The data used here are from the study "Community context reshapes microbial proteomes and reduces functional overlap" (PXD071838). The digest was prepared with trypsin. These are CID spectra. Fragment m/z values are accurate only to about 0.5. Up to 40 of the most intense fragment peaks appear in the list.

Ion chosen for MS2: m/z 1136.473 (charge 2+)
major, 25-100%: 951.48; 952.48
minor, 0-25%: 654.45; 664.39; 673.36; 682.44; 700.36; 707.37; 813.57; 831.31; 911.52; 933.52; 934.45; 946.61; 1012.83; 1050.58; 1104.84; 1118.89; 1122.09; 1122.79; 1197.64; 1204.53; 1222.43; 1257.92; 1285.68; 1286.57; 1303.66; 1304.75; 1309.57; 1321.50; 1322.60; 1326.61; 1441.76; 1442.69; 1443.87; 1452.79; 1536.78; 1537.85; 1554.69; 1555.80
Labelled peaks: y6 (707.37), y8 +PF (951.48), y9 +V (1050.58), y10 +M(+15.99) (1197.64), y11 +E (1326.61), y12 +D (1441.76), y13 +L (1554.69), b8 (831.31), b9 +D (946.61), b11 +EM(+15.99) (1222.43), b12 +V (1321.50), y8-H2O (933.52), y11-NH3 (1309.57), y13-H2O (1536.78), b7-H2O (700.36), b8-H2O (813.57), b11-H2O (1204.53), b12-H2O (1303.66), y8 13C (952.48), b12-H2O 13C (1304.75), b12 13C (1322.60), y12 13C (1442.69), y13-H2O 13C (1537.85), y13 13C (1555.80)
First choice: ETGDDSILDEM(+15.99)VPFDNDESK
Match probability: 90%
PTMs: oxidation on M11
Formula: C93H142N22O42S
Theoretical neutral mass: 2270.9373 Da
Bonds covered: 7 of 19
Protein match: Cellobiose phosphorylase (SAMN02745229_03501, A0A1M6DC32)
Species: Butyrivibrio fibrisolvens
Residues the ladder does not order: E1-I7, P13-F14, D15-K20